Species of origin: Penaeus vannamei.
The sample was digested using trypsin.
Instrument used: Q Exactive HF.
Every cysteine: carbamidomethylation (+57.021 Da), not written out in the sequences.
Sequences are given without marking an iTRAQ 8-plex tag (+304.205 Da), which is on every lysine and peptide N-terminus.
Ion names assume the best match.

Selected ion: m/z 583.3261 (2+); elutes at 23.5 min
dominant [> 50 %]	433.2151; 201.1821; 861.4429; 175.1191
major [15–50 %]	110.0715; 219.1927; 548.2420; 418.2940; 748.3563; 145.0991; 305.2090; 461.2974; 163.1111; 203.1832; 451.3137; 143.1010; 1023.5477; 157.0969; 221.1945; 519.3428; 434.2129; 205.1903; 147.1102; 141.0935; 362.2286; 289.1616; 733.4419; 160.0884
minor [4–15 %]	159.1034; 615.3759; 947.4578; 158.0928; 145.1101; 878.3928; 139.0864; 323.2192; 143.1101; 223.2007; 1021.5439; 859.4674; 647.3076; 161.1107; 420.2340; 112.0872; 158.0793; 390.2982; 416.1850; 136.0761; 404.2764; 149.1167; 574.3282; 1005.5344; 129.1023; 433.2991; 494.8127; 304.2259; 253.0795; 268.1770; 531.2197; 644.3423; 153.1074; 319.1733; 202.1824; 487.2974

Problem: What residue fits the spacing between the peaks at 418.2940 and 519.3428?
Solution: Difference 101.0488, in line with threonine (T) (residue mass 101.0477).

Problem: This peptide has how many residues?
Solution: The peptide has 8 residues.

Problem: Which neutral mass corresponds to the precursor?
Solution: 1164.638 Da [(m/z − 1.00728) × 2].

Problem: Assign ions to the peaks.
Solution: 112.09 (imm R-NH3), 158.09 (y1-NH3), 175.12 (y1), 319.17 (y3), 390.30 (a1), 416.19 (y4-NH3), 418.29 (b1), 433.22 (y4), 519.34 (b2), 531.22 (y5-NH3), 548.24 (y5), 574.33 (precursor-H2O 2+), 647.31 (y6), 733.44 (b4), 748.36 (y7)

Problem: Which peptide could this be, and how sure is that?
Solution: LTVN(deam)NSGR
Est. probability: 99%

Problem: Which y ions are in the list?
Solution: y1, y3, y4, y5, y6 and y7.

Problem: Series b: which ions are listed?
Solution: b1, b2 and b4.